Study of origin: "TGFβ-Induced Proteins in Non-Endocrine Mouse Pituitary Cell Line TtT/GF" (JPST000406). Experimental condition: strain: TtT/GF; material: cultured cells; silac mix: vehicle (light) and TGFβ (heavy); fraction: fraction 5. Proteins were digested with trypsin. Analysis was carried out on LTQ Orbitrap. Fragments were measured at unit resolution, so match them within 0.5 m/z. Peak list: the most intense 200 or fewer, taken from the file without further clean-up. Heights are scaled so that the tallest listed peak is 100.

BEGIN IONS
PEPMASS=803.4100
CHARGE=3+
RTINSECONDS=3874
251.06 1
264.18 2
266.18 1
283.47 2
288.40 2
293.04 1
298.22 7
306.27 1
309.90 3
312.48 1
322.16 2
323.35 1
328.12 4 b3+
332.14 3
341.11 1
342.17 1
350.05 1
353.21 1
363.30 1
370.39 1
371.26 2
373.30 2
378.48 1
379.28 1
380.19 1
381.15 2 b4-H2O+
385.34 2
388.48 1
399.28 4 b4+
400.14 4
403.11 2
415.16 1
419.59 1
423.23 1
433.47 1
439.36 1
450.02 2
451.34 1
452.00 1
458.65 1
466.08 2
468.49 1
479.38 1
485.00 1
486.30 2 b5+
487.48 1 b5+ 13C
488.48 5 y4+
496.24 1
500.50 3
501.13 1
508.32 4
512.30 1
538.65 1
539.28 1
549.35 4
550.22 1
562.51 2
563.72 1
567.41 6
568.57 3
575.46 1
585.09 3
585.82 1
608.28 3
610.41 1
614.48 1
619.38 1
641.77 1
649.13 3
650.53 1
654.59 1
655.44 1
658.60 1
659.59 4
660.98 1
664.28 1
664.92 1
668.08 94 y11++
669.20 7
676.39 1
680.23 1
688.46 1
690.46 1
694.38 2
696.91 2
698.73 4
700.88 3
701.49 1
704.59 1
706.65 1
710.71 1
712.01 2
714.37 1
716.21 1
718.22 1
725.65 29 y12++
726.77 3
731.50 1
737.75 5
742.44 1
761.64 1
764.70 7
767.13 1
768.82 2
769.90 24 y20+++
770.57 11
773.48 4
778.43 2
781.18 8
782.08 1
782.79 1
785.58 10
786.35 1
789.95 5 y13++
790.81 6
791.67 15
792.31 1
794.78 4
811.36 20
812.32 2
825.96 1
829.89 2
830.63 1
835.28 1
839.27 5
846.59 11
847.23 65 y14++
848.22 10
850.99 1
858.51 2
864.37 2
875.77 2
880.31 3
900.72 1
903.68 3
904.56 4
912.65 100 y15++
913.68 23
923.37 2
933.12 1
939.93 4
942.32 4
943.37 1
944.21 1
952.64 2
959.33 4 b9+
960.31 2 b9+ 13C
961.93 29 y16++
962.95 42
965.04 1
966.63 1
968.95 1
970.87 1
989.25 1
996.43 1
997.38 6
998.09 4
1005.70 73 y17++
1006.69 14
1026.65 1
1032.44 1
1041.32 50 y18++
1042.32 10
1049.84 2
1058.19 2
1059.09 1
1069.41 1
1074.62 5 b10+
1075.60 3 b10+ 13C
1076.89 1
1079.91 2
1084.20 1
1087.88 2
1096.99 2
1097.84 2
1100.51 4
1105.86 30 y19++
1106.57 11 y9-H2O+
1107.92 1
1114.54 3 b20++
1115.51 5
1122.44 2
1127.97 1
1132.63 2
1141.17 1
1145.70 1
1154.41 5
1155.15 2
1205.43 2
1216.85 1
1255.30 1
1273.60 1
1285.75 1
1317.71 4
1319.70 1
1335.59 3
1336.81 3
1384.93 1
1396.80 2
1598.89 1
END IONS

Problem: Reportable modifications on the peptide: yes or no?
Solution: Yes, namely carbamidomethylation on C16, a heavy SILAC label on R17 and a heavy SILAC label on R21.

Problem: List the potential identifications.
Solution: TPEASVMNEDPISNLC(cam)R(+6)PPLR(+6) (99%)

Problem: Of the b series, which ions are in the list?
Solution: b3, b4, b5, b9, b10 and b20.

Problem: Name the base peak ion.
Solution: The peak at m/z 912.65 is y15++: the last 15 residues (MNEDPISNLCRPPLR), charge 2+.

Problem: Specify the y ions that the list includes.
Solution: y4, y11, y12, y13, y14, y15, y16, y17, y18, y19 and y20.

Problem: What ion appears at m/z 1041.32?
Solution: Assignment for m/z 1041.32: y18++, i.e. the last 18 residues (ASVMNEDPISNLCRPPLR), charge 2+.